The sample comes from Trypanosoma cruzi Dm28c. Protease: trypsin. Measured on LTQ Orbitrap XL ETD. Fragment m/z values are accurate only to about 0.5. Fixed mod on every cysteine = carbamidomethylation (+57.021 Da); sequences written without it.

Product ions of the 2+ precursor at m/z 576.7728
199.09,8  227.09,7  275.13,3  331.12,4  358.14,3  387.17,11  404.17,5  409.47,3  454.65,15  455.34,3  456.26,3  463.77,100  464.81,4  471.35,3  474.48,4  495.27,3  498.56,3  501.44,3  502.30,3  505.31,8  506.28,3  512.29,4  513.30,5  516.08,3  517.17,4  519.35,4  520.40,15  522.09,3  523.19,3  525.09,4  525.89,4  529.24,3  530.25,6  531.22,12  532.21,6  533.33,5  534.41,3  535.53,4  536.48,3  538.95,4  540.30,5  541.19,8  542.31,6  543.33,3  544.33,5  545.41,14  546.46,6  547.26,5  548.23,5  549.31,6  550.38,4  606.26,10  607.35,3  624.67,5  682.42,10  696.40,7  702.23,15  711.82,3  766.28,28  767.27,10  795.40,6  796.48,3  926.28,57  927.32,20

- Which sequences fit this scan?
  LLCCTTEGAK [99%]

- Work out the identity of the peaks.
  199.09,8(a2)  227.09,7(b2)  275.13,3(y3)  331.12,4(?)  358.14,3(?)  387.17,11(b3)  404.17,5(y4)  409.47,3(?)  454.65,15(y8-H2O²⁺)  455.34,3(?)  456.26,3(?)  463.77,100(y8²⁺)  464.81,4(?)  471.35,3(?)  474.48,4(?)  495.27,3(?)  498.56,3(?)  501.44,3(?)  502.30,3(?)  505.31,8(y5)  506.28,3(y5 M+1)  512.29,4(?)  513.30,5(?)  516.08,3(?)  517.17,4(?)  519.35,4(?)  520.40,15(y9²⁺)  522.09,3(?)  523.19,3(?)  525.09,4(?)  525.89,4(?)  529.24,3(b4-H2O)  530.25,6(?)  531.22,12(?)  532.21,6(?)  533.33,5(?)  534.41,3(?)  535.53,4(?)  536.48,3(?)  538.95,4(?)  540.30,5(?)  541.19,8(?)  542.31,6(?)  543.33,3(?)  544.33,5(?)  545.41,14(?)  546.46,6(?)  547.26,5(?)  548.23,5(?)  549.31,6(?)  550.38,4(?)  606.26,10(y6)  607.35,3(y6 M+1)  624.67,5(?)  682.42,10(?)  696.40,7(?)  702.23,15(?)  711.82,3(?)  766.28,28(y7)  767.27,10(y7 M+1)  795.40,6(?)  796.48,3(?)  926.28,57(y8)  927.32,20(y8 M+1)

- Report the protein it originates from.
  Kinetoplast DNA-associated protein (TCDM_06077, V5BCP2), residues 338 to 347.

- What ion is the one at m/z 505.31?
  At m/z 505.31: y5, corresponding to the last 5 residues (TEGAK), charge 1+.

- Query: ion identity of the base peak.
  mz=463.77; ion=y8²⁺; description=the last 8 residues (CCTTEGAK), charge 2+